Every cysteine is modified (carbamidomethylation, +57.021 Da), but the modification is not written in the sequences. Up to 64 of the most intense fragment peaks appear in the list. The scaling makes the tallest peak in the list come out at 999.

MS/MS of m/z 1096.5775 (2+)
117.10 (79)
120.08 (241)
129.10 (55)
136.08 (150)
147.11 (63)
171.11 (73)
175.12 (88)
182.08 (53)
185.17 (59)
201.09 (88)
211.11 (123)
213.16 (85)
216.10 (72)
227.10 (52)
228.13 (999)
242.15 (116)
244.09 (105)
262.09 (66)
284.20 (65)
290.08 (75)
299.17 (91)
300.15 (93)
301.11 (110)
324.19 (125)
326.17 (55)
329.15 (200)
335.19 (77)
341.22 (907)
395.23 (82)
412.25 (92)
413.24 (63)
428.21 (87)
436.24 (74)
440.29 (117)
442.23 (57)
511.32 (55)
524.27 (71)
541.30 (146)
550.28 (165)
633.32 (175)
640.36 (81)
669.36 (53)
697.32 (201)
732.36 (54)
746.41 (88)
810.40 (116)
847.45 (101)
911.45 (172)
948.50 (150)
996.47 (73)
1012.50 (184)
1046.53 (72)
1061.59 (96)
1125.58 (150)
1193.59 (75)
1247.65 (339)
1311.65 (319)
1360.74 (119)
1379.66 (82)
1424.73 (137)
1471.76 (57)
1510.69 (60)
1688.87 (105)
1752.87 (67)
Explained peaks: 228.13 b2, 341.22 b3, 1247.65 y12-CH4SO, 1311.65 y12, 697.32 y6, 329.15 int. AEQ, 1012.50 y9, 633.32 y6-CH4SO, 911.45 y8, 550.28 y5, 948.50 y9-CH4SO, 1125.58 y10, 1424.73 y13, 324.19 b3-NH3, 211.11 b2-NH3, 1360.74 y13-CH4SO, 440.29 b4, 810.40 y7, 242.15 int. QL, 1688.87 y16-CH4SO, 847.45 y8-CH4SO, 1061.59 y10-CH4SO, 300.15 int. VAE, 299.17 int. QLG, 201.09 int. AE, 746.41 y7-CH4SO, 428.21 int. VAEQ, 213.16 int. LV, 640.36 b6, 335.19 y3, 436.24 y4, 171.11 int. VA, 216.10 int. NT, 1752.87 y16, 262.09 int. M[Oxidation]N, 284.20 int. LVA, 413.24 int. LVAE, 147.11 y1, 185.17 int. LV-CO, 442.23 int. AEQL, 511.32 b5, 129.10 y1-H2O
Suggested sequence: VQLVAEQLGELTTLM[Oxidation]NTTSK
Estimated confidence: very high, 99%
PTMs: oxidation on M15; Molecular formula: C93H162N24O34S; Precursor mass error: -0.1 ppm; Share of listed intensity explained: 77%; Bond coverage: 16 of 19; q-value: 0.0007; Stretches of unproven order: V1-Q2, G9-E10, T18-S19

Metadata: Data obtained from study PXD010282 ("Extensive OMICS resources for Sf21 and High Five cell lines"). The study covers Spodoptera frugiperda and Trichoplusia ni. The proteins were cleaved with trypsin. The software merged each recognised isotope cluster into one peak at charge 1.